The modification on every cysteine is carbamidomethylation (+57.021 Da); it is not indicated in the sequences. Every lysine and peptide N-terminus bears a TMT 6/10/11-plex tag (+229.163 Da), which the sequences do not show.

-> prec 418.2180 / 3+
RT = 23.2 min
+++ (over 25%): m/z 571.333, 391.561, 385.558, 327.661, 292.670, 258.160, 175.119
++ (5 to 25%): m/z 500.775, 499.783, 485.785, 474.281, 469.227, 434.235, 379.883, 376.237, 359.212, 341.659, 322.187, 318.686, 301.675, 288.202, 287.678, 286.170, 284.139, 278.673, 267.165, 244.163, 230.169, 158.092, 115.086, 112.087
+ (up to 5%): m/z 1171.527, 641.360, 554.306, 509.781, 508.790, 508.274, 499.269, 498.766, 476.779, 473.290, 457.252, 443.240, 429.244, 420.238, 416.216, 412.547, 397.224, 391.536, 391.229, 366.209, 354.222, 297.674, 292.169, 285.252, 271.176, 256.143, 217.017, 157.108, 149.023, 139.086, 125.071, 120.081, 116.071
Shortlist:
1) ERS[Phospho]PWLR	99%
Elemental formula: C50[13C]4H87N15[15N]O16P; Precursor mass error: -0.5 ppm; Matched intensity: 57%; Cleavages seen: 6 of 6; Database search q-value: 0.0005; From protein: dual-specificity kinase (clk4a, E7F7P1); Observed mass: 1251.632 Da
Assignments:
175.119 → y1
288.202 → y2
474.281 → y3
571.333 → y4
286.170 → y4 2+
359.212 → b1
258.160 → b2 2+
341.659 → b3 2+
157.108 → y1-H2O
158.092 → y1-NH3
271.176 → y2-NH3
457.252 → y3-NH3
554.306 → y4-NH3
292.670 → b3-H3PO4 2+
434.235 → b5-H3PO4 2+
385.558 → precursor-H3PO4 3+
256.143 → internal PW-CO
284.139 → internal PW
397.224 → internal PWL
112.087 → Imm-R-NH3
230.169 → intact tag

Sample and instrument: Sample source (organism): Danio rerio. Sample details: material: liver; extract: IMAC phosphopeptide enrichment; tmt mix: wild type and elovl6 knockout livers. The digesting enzyme was trypsin. Fragment spectra were generated by HCD and measured on Q Exactive Plus.